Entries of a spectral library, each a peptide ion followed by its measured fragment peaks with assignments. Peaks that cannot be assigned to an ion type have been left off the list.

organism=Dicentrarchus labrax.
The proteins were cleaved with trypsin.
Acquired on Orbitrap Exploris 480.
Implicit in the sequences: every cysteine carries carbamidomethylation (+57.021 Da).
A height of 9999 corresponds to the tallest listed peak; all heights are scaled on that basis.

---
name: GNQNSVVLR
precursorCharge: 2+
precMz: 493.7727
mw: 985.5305
m_z: [155.045,172.072,175.119,283.105,288.203,387.272,399.236,486.340,573.372,687.415,798.447,815.474]
RelativeIntensity: [2287,3978,5484,2053,5443,9687,3285,4400,7457,9999,2765,3985]
label: ["b2-NH3","b2","y1","b3-NH3","y2","y3","y7-H2O++","y4","y5","y6","y7-NH3","y7"]
Estimated confidence: 99%

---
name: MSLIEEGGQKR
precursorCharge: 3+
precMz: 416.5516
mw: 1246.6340
m_z: [173.128,175.119,191.085,199.180,201.123,215.139,219.080,227.175,243.135,273.161,393.199,402.203,458.745,545.316,558.801,674.357,785.388,803.400,916.483]
RelativeIntensity: [4384,9999,2639,3456,3083,1297,1112,1332,1158,930,2031,1677,3332,3797,1511,4644,1030,8108,2698]
label: ["int SL-CO","y1","a2","int LI-CO","int SL","int IE-CO","b2","int LI","int IE","y5++","y7-H2O++","y7++","y8++","y5","y10++","y6","y7-H2O","y7","y8"]
Estimated confidence: 99%